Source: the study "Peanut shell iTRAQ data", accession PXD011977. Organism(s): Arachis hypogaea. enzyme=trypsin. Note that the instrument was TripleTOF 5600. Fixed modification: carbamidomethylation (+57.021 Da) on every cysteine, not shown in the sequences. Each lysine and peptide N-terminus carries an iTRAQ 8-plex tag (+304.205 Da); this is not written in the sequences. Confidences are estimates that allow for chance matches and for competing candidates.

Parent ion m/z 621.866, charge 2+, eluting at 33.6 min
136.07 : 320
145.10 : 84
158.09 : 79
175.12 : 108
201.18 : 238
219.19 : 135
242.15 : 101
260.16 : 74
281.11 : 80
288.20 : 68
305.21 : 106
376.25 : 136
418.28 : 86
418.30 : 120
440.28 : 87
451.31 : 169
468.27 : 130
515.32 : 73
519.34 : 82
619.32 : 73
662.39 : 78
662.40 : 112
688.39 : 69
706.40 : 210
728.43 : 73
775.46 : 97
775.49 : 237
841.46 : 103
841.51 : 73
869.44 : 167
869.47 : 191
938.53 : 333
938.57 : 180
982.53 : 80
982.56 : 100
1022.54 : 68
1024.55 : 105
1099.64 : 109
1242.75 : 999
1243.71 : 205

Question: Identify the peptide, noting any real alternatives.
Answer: {"YIFLAVGR": "99%"}

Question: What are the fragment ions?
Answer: 1242.75 (precursor), 136.07 (imm Y), 775.49 (y7), 468.27 (b1), 662.40 (y6), 175.12 (y1), 305.21 (tag ion), 440.28 (a1), 158.09 (y1-NH3), 515.32 (y5), 841.51 (b4), 728.43 (b3)

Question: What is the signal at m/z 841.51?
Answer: m/z 841.51 is due to b4, that is, the first 4 residues (YIFL), charge 1+.

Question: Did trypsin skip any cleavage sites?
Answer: There are none.